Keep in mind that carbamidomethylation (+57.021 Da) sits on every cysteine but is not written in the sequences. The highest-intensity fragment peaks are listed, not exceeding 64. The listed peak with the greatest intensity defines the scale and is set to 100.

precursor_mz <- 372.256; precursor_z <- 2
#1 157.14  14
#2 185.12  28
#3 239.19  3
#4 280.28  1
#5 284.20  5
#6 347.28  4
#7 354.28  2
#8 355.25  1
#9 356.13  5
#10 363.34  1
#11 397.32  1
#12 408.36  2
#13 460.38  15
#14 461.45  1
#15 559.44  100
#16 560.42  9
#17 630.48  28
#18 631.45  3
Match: IAVLSLK
ID confidence: 0.99
PTMs: none | Formula: C35H66N8O9 | Bonds covered: 4 of 6 | Order not fixed by the main ion series: S5-K7
Peaks accounted for:
157.14 a2+
185.12 b2+
284.20 b3+
347.28 y3+
397.32 b4+
460.38 y4+
461.45 y4+ isotope
559.44 y5+
560.42 y5+ isotope
630.48 y6+
631.45 y6+ isotope

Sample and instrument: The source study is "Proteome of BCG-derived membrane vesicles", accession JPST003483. The origin of the sample is Mycobacterium tuberculosis variant bovis BCG. Enzyme used for proteolysis: trypsin. Measurements were performed with LTQ Orbitrap Velos Pro as the instrument. Fragment tolerance: 0.5 m/z.